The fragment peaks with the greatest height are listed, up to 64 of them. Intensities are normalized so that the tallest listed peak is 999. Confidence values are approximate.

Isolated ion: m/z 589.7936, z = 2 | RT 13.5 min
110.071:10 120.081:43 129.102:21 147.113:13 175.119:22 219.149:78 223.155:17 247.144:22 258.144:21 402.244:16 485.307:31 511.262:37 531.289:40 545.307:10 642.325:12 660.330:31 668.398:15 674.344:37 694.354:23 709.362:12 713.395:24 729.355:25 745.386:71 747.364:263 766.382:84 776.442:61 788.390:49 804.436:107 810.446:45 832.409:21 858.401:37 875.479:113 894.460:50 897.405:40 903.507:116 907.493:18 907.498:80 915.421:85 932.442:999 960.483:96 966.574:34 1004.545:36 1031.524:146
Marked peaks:
120.081 → F immonium
175.119 → y1
219.149 → a2
247.144 → b2
402.244 → y3
531.289 → y4
642.325 → y5-H2O
660.330 → y5
729.355 → y6-H2O
747.364 → y6
858.401 → y7-NH3
915.421 → y8-NH3
932.442 → y8
Putative IDs:
  FVGQSEENIR (prob. 0.99)
Modified residues: none | Chemical formula: C50H79N15O18 | Mass error: -0.1 ppm | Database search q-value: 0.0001 | From protein: Vesicle-fusing ATPase (CHLRE_10g461250v5, A8I175) | Organism: Chlamydomonas reinhardtii | Precursor neutral mass: 1177.573 Da

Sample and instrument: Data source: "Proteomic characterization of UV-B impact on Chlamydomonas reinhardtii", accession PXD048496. Sample organism: Chlamydomonas reinhardtii. The study examines how UV-B exposure changes the proteome of the green alga Chlamydomonas reinhardtii, with attention to photoprotection and light-harvesting complex proteins. Cells were exposed to UV-B or kept under a UV-B-blocking filter, both under dim white light, for 16 h, in three biological replicates each. The enzyme used for digestion was trypsin. Spectra from Q Exactive HF.